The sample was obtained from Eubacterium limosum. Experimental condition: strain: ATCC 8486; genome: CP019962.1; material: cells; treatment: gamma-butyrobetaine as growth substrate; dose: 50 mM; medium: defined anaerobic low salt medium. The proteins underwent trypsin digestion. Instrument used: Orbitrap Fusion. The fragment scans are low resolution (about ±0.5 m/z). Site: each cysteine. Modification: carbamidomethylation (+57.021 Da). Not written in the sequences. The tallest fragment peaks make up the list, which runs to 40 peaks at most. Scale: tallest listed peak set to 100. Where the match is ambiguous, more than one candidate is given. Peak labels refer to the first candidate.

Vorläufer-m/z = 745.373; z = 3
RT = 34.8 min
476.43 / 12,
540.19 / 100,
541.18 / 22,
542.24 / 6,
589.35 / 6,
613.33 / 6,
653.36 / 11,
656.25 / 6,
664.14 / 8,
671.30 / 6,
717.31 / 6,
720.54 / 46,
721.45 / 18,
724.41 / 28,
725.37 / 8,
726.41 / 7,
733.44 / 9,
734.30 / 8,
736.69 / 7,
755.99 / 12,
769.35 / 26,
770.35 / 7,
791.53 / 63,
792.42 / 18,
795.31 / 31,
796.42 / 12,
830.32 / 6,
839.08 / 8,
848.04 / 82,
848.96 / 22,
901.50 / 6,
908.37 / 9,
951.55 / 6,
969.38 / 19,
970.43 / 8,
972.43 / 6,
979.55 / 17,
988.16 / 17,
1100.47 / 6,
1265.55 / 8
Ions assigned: y4 (540.19) | y5 +I (653.36) | y6 +A (724.41) | y7 +A (795.31) | y8 +L (908.37) | y11 +ENN (1265.55) | y13++ +TV (733.44) | y18++ (988.16) | b6 (656.25) | b7 +I (769.35) | b9 +TV (969.38) | b12++ +ENN (664.14) | b13++ +L (720.54) | b14++ +A (755.99) | b15++ +A (791.53) | b16++ +I (848.04) | b9-H2O (951.55) | b16-H2O++ (839.08) | y4 isotope (541.18) | y6 isotope (725.37) | b7 isotope (770.35) | y7 isotope (796.42) | b9 isotope (970.43)
First choice: VCPVEAITVENNLAAIDYDK, high, 90%
Modifications: only the fixed ones
Calculated mass: 2233.0936 Da
Matched intensity: 77%
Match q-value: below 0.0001
Protein match: Ion-translocating oxidoreductase complex subunit B (rnfB, A0AAC9QY06)
Location: 226-245
Species: Eubacterium limosum
Stretches of unproven order: V1-C2, P3-A6, T8-V9, E10-N12, D17-K20